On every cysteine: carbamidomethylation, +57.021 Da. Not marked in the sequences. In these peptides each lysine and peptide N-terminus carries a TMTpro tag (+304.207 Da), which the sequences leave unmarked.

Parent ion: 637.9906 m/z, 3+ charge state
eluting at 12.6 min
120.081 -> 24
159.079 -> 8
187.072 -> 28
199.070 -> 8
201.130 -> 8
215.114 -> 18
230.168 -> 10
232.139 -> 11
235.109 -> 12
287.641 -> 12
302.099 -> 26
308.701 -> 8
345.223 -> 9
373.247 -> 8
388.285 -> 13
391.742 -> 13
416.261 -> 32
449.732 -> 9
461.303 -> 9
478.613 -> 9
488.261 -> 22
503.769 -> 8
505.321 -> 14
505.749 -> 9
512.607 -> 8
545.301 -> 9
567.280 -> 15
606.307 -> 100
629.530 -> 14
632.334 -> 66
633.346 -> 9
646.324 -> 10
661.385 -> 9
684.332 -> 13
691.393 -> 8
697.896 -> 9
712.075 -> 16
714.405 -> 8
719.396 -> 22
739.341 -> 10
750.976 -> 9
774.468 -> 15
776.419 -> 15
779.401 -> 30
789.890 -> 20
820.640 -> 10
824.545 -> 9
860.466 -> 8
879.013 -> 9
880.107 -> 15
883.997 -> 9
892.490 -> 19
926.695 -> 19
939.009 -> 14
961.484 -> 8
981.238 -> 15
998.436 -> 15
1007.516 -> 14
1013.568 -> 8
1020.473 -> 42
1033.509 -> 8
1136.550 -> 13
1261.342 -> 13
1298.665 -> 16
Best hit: GEDIGEDLFSEALGR
Match confidence: 99%
Monoisotopic mass: 1910.9546 Da
Explained intensity: 50%
Bonds covered: 11 of 14
From protein: GH3 domain-containing protein (GHDC, Q8N2G8)
Residues: 394-408
Protein's organism: Homo sapiens
Precursor neutral mass: 1910.950 Da
Stretches of unproven order: G1-D3, G14-R15
Fragment assignments: imm(F) 120.081, GE internal 187.072, y2-NH3 215.114, y2 232.139, FS internal 235.109, GED internal 302.099, y3 345.223, y4 416.261, y5 545.301, b3 606.307, y6 632.334, a4 691.393, b4 719.396, b5 776.419, y7 779.401, y8 892.490, y9 1007.516, b7 1020.473, y10 1136.550

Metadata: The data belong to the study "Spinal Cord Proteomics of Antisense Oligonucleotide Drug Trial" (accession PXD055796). Sample source (organism): Homo sapiens. Recorded for this sample: run type: fraction series; material: spinal cord tissue; extract: high-pH reversed-phase peptide fraction; fraction: 43. Cleavage enzyme: trypsin. Run on Orbitrap Astral, fragmented with HCD.